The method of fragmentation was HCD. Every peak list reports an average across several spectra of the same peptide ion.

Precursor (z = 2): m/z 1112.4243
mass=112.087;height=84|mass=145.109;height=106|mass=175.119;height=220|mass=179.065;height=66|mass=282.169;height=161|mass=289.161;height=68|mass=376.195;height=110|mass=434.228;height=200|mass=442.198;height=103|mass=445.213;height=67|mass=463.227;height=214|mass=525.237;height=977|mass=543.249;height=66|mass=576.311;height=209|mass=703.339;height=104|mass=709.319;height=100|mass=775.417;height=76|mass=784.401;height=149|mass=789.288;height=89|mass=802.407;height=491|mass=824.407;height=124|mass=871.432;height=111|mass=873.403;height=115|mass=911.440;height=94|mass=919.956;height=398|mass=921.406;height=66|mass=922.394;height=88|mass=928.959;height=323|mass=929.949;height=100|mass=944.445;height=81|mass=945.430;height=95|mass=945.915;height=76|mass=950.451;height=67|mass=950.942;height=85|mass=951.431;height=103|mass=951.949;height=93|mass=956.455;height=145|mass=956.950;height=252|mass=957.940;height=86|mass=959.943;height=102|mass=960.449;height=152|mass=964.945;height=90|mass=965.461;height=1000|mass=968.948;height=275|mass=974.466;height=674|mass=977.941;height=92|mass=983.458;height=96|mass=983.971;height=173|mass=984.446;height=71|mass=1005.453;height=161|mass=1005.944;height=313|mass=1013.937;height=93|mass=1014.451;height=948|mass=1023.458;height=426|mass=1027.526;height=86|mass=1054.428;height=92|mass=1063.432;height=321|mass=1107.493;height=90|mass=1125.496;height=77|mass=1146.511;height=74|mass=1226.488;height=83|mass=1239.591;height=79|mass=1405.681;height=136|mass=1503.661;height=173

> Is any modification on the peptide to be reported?
The answer is yes: an iTRAQ 4-plex tag on the N-terminus, carbamidomethylation on C2, phosphorylation on T3, phosphorylation on S5 and phosphorylation on S9.

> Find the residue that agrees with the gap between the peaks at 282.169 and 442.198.
The difference is 160.029, which corresponds to cysteine (C) with carbamidomethylation, residue mass 160.031.

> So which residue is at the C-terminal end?
R (arginine).

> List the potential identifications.
[+144.1021]-HC[+57.0215]T[+79.9663]PS[+79.9663]PDRS[+79.9663]PELSSNR [high]

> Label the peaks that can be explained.
175.12 y1
289.16 y2
376.20 y3
463.23 y4
576.31 y5
802.41 y7
1125.50 y9
282.17 b1
442.20 b2
445.21 y4-18
784.40 y7-18
871.43 y8-98
1027.53 y9-98
1107.49 y9-18
1503.66 y13-98
525.24 b3-98
789.29 b5-98
1063.43 prec-98^2
112.09 immonium R-17
145.11 tag ion

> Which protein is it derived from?
RNA-binding protein 15 (Rbm15, Q0VBL3), residues 666 to 681.

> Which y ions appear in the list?
y1, y2, y3, y4, y5, y7 and y9.